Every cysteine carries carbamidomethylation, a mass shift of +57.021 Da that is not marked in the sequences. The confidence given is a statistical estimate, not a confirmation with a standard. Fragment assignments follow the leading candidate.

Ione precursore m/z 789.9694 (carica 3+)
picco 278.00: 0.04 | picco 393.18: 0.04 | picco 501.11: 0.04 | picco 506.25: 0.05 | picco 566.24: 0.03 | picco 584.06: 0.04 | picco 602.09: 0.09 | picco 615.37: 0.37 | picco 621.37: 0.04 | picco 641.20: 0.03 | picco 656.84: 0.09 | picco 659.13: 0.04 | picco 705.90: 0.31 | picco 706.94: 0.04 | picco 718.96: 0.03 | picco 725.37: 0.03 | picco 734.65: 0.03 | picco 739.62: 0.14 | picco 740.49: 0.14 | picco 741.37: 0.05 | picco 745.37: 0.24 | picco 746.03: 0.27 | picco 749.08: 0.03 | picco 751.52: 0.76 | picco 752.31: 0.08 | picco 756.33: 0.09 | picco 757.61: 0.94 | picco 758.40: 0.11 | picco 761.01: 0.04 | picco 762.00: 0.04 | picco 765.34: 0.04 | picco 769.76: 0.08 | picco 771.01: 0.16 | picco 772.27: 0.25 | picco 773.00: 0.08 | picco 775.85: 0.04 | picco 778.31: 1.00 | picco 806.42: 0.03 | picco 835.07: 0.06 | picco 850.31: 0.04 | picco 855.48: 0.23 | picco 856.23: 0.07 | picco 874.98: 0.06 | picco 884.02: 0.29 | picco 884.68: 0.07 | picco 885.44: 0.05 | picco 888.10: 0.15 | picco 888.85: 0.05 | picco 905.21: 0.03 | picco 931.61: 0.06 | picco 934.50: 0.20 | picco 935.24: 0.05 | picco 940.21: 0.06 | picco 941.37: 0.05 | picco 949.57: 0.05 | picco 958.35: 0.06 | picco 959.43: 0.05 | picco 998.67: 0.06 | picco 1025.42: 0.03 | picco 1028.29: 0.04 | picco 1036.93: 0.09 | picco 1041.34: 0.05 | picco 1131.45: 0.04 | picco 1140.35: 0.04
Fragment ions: y3 = 393.18, y4 = 506.25, y5 = 621.37, y7 = 850.31, y10++ = 615.37, y11++ = 705.90, y14++ = 855.48, y15++ = 884.02, y16++ = 934.50, b4 = 501.11, b5 = 602.09, b6 = 659.13, b9 = 958.35, y10-H3PO4 = 1131.45, y10-H3PO4++ = 566.24, y11-H3PO4++ = 656.84, y14-H3PO4++ = 806.42, y15-H3PO4++ = 835.07, y17-H3PO4++ = 949.57, b18-H2O++ = 1036.93, b7 or y12++ = 756.33, prec-H3PO4+++ = 757.61, b9 iso1 = 959.43
Possible peptides: {"EENQTGPTTT(+79.97)PS(+79.97)DTQDLDMK": 0.80, "EENQTGPTTT(+79.97)PSDT(+79.97)QDLDMK": 0.15}
Positional isomers that this scan does not fully resolve.
Protein: Paralemmin-1 (Palm, Q9Z0P4)
Measured neutral mass: 2366.886 Da

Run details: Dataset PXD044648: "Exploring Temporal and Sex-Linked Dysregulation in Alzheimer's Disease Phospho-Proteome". The sample was obtained from Mus musculus. Sample details: material: hippocampus; time: 9 months of age; extract: TiO2-enriched phosphopeptides. Protein cleavage by trypsin. Mass spectrometer: LTQ Orbitrap Elite. Fragmentation method: CID. Low-resolution MS/MS; allow 0.5 m/z on fragment masses.